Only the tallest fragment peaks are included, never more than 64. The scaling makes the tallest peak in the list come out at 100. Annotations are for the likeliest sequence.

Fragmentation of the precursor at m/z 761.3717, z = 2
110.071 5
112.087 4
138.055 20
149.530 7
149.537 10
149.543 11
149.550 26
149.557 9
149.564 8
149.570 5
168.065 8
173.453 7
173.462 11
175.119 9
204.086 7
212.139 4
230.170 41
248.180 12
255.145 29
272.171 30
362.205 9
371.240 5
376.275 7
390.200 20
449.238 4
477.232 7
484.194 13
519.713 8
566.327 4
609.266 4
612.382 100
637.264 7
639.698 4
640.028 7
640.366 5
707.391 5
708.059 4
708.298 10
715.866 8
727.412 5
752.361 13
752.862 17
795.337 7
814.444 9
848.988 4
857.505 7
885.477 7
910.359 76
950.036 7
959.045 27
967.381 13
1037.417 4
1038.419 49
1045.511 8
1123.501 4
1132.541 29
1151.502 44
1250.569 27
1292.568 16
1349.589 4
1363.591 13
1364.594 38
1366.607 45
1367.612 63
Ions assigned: 175.119 y1 +R | 272.171 y2 +P | 371.240 y3 +V | 612.382 y6 +GAL | 727.412 y7 +D | 814.444 y8 +S | 885.477 y9 +A | 1045.511 y10 +C(+57.02) | 1132.541 y11 +S | 390.200 b1 +(+229.16)-C(+57.02) | 477.232 b2 +S | 637.264 b3 +C(+57.02) | 708.298 b4 +A | 795.337 b5 +S | 910.359 b6 +D | 967.381 b7 +G | 1038.419 b8 +A | 1151.502 b9 +L | 1250.569 b10 +V | 255.145 y2-NH3 | 362.205 a1 | 449.238 a2 | 609.266 a3 | 1123.501 a9 | 752.361 p-H2O(2+) | 752.862 p-NH3(2+) | 112.087 immonium R-NH3 | 230.170 cleaved tag
Peptide matches:
1. (+229.16)-C(+57.02)SC(+57.02)ASDGALVPR, confident, 99%
Modifications: a TMT 6/10/11-plex tag on the N-terminus, carbamidomethylation on C1 and carbamidomethylation on C3
Chemical formula: C58[13C]4H105N18[15N]O21S2
Error: +0.7 ppm
Intensity explained: 57%
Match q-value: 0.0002
Observed mass: 1520.729 Da

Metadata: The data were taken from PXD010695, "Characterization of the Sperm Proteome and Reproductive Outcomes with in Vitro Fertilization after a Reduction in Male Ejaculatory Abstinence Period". The analysed material came from Homo sapiens. Conditions of this sample: material: sperm from semen; clinical group: normal. The proteins were cleaved with trypsin. The instrument was Orbitrap Fusion, and the fragmentation method was HCD.